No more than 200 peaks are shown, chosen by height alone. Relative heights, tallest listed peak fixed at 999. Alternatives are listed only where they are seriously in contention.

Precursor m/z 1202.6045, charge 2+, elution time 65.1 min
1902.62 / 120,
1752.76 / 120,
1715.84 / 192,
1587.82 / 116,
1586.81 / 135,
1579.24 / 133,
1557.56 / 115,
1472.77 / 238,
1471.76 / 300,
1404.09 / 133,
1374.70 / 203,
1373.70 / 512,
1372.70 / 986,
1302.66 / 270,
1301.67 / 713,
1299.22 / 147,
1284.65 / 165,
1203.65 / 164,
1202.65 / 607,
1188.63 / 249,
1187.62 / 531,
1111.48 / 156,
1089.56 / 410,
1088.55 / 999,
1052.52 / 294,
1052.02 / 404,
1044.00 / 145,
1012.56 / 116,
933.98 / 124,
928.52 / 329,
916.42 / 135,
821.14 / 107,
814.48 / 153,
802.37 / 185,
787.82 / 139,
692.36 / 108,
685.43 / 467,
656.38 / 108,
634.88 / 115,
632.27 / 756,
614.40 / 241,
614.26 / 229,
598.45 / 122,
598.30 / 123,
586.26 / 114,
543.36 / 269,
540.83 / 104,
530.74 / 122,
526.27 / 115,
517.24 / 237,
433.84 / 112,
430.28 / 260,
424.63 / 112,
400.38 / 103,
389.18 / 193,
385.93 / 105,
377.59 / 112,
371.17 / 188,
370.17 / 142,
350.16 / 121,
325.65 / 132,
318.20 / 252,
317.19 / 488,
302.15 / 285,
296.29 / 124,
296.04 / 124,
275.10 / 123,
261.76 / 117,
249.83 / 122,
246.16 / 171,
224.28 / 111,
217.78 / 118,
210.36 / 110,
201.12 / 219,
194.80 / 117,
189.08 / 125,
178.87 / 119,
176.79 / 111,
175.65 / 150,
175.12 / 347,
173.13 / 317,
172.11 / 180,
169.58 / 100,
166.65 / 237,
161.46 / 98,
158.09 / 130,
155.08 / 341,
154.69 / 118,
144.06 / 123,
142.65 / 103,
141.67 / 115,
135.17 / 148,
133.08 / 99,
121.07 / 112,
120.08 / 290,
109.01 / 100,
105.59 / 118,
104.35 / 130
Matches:
1. SLTPGFSGADVANVC(+57.02)NEAALIAAR: 99%
Modified residues: carbamidomethylation on C15; Formula: C102H166N30O35S; Mass error: +3.8 ppm; Organism: Homo sapiens
Interpreted peaks:
1088.55	y10
1372.70	y13
1301.67	y12
1187.62	y11
1373.70	y13 isotope
317.19	y3
685.43	y7
1089.56	y10 isotope
1052.02	y21++
175.12	y1
155.08	internal PG
928.52	y9
173.13	a2
1471.76	y14
1052.52	y21++ isotope
120.08	imm F
302.15	internal PGF
1302.66	y12 isotope
543.36	y5
430.28	y4
1188.63	y11 isotope
614.40	y6
1472.77	y14 isotope
517.24	internal PGFSGA
201.12	b2
1374.70	y13 2nd isotope
389.18	internal PGFS
246.16	y2
814.48	y8
1586.81	y15
158.09	y1-NH3
1587.82	y15 isotope

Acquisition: This sample is of Homo sapiens origin. Conditions of this sample: clinical group: histologically normal; time: adult; material: kidney; extract: basic reversed-phase peptide fractionation; method: basic reversed-phase fractionation, LTQ Orbitrap Velos; fraction: 18. Ion dissociation was performed by HCD.